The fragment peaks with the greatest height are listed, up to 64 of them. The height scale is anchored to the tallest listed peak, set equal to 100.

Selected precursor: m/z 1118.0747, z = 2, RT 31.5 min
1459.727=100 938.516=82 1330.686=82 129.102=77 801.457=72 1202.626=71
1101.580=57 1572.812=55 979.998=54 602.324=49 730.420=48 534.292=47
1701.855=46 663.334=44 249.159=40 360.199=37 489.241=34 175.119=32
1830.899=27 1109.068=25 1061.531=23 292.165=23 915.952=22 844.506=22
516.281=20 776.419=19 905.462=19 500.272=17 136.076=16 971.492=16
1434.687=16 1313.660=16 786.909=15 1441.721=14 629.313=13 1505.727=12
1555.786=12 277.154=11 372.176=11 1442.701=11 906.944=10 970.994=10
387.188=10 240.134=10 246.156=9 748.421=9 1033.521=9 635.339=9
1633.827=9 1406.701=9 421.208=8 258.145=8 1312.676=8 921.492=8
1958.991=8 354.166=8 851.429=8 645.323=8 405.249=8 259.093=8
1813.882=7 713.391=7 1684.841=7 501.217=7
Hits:
- LYKEELEQTYHAKLENAR, 99%
Modified residues: none
Formula: C99H155N27O32
Theoretical neutral mass: 2234.1331 Da
Mass error: +0.8 ppm
Intensity explained: 93%
Backbone bonds with an ion: 17 of 17
Protein's organism: Homo sapiens
Peaks accounted for: 136.076 [Imm-Y] | 175.119 [y1] | 240.134 [internal-KE-H2O] | 246.156 [y2] | 249.159 [a2] | 258.145 [internal-KE] | 259.093 [internal-EE] | 277.154 [b2] | 292.165 [internal-YK] | 354.166 [internal-EEL-H2O] | 360.199 [y3] | 372.176 [internal-EEL] | 387.188 [internal-KEE] | 405.249 [b3] | 421.208 [internal-YKE] | 489.241 [y4] | 500.272 [internal-KEEL] | 501.217 [internal-EELE] | 516.281 [b4-H2O] | 534.292 [b4] | 602.324 [y5] | 635.339 [a5] | 645.323 [b5-H2O] | 663.334 [b5] | 713.391 [y6-NH3] | 730.420 [y6] | 748.421 [a6] | 776.419 [b6] | 786.909 [y13++] | 801.457 [y7] | 851.429 [y14++] | 905.462 [b7] | 906.944 [y15-H2O++] | 915.952 [y15++] | 921.492 [y8-NH3] | 938.516 [y8] | 970.994 [y16-H2O++] | 971.492 [y16-NH3++] | 979.998 [y16++] | 1033.521 [b8] | 1061.531 [y17++] | 1101.580 [y9] | 1109.068 [p-H2O++] | 1202.626 [y10] | 1312.676 [y11-H2O] | 1313.660 [y11-NH3] | 1330.686 [y11] | 1406.701 [a11] | 1434.687 [b11] | 1441.721 [y12-H2O] | 1442.701 [y12-NH3] | 1459.727 [y12] | 1505.727 [b12] | 1555.786 [y13-NH3] | 1572.812 [y13] | 1633.827 [b13] | 1684.841 [y14-NH3] | 1701.855 [y14] | 1813.882 [y15-NH3] | 1830.899 [y15] | 1958.991 [y16]

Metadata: This sample is of Homo sapiens origin. Recorded for this sample: clinical group: histologically normal; time: fetal; material: testis; extract: basic reversed-phase peptide fractionation; method: basic reversed-phase fractionation, LTQ Orbitrap Elite; fraction: 19. Protease: trypsin. Fragmentation mode: HCD.